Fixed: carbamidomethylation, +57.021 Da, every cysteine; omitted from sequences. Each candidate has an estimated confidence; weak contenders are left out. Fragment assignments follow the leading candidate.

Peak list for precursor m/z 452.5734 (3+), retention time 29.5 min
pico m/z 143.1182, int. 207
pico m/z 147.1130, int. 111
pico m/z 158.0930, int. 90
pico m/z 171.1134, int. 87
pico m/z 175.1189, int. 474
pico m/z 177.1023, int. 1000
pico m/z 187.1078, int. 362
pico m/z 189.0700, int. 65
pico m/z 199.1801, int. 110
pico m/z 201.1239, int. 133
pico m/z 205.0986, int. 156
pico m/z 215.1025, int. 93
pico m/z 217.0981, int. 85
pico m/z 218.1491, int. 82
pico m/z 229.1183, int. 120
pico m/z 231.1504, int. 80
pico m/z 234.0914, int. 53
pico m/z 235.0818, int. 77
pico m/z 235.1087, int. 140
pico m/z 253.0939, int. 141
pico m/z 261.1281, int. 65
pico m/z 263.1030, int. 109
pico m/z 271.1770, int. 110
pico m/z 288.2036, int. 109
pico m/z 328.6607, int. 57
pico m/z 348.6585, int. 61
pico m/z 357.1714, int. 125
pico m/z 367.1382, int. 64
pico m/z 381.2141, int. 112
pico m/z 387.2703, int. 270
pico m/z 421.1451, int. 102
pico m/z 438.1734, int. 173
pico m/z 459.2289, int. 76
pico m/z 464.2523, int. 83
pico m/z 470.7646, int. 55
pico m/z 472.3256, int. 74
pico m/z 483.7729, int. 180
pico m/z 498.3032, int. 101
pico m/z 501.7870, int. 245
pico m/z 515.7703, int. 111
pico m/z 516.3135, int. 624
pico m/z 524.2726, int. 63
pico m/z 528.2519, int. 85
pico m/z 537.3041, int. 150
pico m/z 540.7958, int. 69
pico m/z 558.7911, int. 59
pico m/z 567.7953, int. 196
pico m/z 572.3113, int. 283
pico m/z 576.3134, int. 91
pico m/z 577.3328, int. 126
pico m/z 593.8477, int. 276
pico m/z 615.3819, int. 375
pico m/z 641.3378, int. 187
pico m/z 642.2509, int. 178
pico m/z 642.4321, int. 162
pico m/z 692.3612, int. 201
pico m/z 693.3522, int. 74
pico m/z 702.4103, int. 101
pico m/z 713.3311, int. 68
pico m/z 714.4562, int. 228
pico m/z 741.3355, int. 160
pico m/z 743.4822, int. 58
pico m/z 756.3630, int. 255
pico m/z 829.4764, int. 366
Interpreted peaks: y1 at 175.1189, y2 at 288.2036, y3 at 387.2703, y4 at 516.3135, y5 at 615.3819, y6 at 714.4562, y7 at 829.4764, y8^2 at 483.7729, y9^2 at 540.7958, y10^2 at 576.3134, b2 at 205.0986, b7 at 741.3355, y1-NH3 at 158.0930, y2-NH3 at 271.1770, y4-H2O at 498.3032, y10-NH3^2 at 567.7953, y11-NH3^2 at 641.3378, a2 at 177.1023, internal-DV-CO at 187.1078, internal-VE-CO at 201.1239, internal-DV at 215.1025, internal-VE at 229.1183, internal-HD at 253.0939, internal-NHD at 367.1382, internal-ANHD at 438.1734
Shortlist: {"GFANHDVVEVLR": "near certain, 99%"}
Modified residues: none | Formula: C60H94N18O18 | Monoisotopic mass: 1354.6993 Da | Matched intensity: 57% | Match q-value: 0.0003 | Protein match: InaD-like protein (PATJ, Q8NI35) | Protein positions: 428-439 | Observed mass: 1354.698 Da | Specificity: one end was not made by the enzyme

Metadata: The sample was obtained from Homo sapiens. Experimental condition: strain: HEK293T; material: cells; genotype: overexpression of GFP-USF2; treatment: GFP-Trap pull-down (bait GFP-USF2); extract: GFP-Trap eluate. The digestion used trypsin. The peptide ions were fragmented by HCD; the mass spectrometer was Orbitrap Exploris 240.